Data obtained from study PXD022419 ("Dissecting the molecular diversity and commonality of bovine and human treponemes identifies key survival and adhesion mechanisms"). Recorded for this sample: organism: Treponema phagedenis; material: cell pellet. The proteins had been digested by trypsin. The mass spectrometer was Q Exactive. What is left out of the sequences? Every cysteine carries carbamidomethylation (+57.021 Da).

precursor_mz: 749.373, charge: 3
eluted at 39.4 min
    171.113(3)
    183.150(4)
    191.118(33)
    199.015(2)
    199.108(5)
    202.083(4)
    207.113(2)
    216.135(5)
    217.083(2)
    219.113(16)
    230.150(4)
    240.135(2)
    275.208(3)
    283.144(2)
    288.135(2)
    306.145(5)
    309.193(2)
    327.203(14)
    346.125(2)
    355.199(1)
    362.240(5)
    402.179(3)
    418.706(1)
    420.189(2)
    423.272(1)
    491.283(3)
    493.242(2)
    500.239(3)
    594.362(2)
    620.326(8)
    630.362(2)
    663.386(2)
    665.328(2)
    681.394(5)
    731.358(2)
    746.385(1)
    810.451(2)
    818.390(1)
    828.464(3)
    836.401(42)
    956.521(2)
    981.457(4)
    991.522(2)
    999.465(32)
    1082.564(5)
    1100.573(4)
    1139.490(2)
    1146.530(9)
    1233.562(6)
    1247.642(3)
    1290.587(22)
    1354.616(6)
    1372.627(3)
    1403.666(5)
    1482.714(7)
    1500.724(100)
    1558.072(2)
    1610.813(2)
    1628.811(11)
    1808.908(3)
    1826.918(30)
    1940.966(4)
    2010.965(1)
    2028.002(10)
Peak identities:
* 1500.724 = y13
* 836.401 = y7
* 191.118 = a2
* 999.465 = y8
* 1826.918 = y16
* 1290.587 = y11
* 219.113 = b2
* 327.203 = int(PTK)
* 1628.811 = y14
* 2028.002 = y18
* 1146.530 = y9
* 620.326 = y5
* 1482.714 = y13-H2O
* 1233.562 = y10
* 1403.666 = y12
* 362.240 = y3
* 216.135 = int(SK)
* 199.108 = int(PT)
* 1082.564 = b11-H2O
* 306.145 = b3
* 202.083 = int(SN)
* 1940.966 = y17
* 230.150 = int(TK)
* 1100.573 = b11
* 981.457 = y8-H2O
* 491.283 = y4
* 1247.642 = b12
* 1808.908 = y16-H2O
* 275.208 = y2
* 171.113 = int(IG)
* 402.179 = b4-H2O
* 500.239 = y8^2
* 346.125 = int(SEE)
* 288.135 = b3-H2O
* 309.193 = int(PTK-H2O)
* 594.362 = int(PTKPIG)
* 731.358 = y6-H2O
* 665.328 = int(PIGSFY)
* 217.083 = int(SE)
* 956.521 = b9
* 420.189 = b4
* 1610.813 = y14-H2O
* 418.706 = y7^2
* 2010.965 = y18-NH3
* 818.390 = y7-H2O
* 746.385 = b7
* 355.199 = int(PIGS)
Putative peptide: AFSNPTKPIGSFYSEEESKK (secure, 99%)
PTMs: none | Formula: C101H152N24O34 | Theoretical neutral mass: 2245.0903 Da | Bonds covered: 15 of 19 | Protein: Carbamate kinase (yqeA, A0A0B7GV03)